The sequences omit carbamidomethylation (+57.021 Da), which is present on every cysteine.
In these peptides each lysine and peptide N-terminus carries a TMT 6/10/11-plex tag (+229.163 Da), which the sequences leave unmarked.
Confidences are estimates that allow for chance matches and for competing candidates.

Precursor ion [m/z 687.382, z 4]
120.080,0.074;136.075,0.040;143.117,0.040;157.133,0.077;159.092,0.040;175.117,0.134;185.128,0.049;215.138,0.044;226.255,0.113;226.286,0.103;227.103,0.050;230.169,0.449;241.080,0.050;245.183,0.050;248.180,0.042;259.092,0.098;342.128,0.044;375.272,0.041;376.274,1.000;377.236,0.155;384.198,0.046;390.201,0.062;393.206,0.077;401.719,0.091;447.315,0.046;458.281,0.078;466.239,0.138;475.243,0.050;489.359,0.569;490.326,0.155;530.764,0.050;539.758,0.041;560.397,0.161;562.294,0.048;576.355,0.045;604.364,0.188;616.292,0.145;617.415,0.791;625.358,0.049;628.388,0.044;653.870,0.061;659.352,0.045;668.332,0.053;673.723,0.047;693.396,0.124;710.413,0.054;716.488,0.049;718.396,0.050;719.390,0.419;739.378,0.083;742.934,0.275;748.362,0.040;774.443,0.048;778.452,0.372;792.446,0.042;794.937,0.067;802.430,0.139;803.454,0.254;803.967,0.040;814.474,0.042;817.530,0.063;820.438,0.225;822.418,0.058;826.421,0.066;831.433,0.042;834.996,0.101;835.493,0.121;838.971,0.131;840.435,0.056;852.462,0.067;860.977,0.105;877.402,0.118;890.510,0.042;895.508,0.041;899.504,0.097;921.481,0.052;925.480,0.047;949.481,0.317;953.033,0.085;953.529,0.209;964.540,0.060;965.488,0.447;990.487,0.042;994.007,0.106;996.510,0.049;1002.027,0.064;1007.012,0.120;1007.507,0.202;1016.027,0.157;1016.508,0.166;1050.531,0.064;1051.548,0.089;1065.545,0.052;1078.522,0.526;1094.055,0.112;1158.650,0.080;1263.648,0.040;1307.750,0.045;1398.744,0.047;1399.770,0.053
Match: FLNDTEELAVARPEDTVGALK (prob. 0.99)
Molecular formula: C116[13C]8H202N28[15N]2O39; Theoretical neutral mass: 2745.4955 Da; Explained intensity: 65%; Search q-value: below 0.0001; Protein: Transmembrane and ubiquitin-like domain-containing protein 2 (TMUB2, Q71RG4); Residues: 180-200; Measured neutral mass: 2745.499 Da
Assignments: F immonium at 120.080 | internal LA-CO at 157.133 | internal LA at 185.128 | internal PE at 227.103 | cleaved tag at 230.169 | internal EE-H2O at 241.080 | y2++ at 245.183 | internal EE at 259.092 | internal PED at 342.128 | y1 at 376.274 | b1 at 377.236 | y2 at 489.359 | b2 at 490.326 | y3 at 560.397 | b3 at 604.364 | y4 at 617.415 | y11++ at 693.396 | y5 at 716.488 | b4 at 719.390 | y12++ at 742.934 | y13++ at 778.452 | a5 at 792.446 | b12++ at 794.937 | b5-H2O at 802.430 | y6 at 817.530 | b5 at 820.438 | y14++ at 834.996 | y14++ isotope at 835.493 | y15-H2O++ at 890.510 | y15++ at 899.504 | a6 at 921.481 | b6 at 949.481 | b15++ at 965.488 | b16-H2O++ at 1007.012 | b16-NH3++ at 1007.507 | a7 at 1050.531 | b17++ at 1065.545 | b7 at 1078.522 | b18++ at 1094.055 | y9 at 1158.650

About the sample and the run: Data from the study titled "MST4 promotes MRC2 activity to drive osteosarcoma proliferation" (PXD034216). The sample was obtained from Homo sapiens. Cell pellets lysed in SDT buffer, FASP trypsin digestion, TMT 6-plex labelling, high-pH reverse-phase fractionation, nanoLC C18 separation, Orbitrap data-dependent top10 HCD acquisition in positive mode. Conditions of this sample: strain: SaOS-2; material: osteosarcoma cells; tmt mix: MST4 overexpression and empty vector control, three replicates each. Protease used: trypsin. Spectra were acquired by HCD fragmentation; the instrument was Orbitrap Fusion.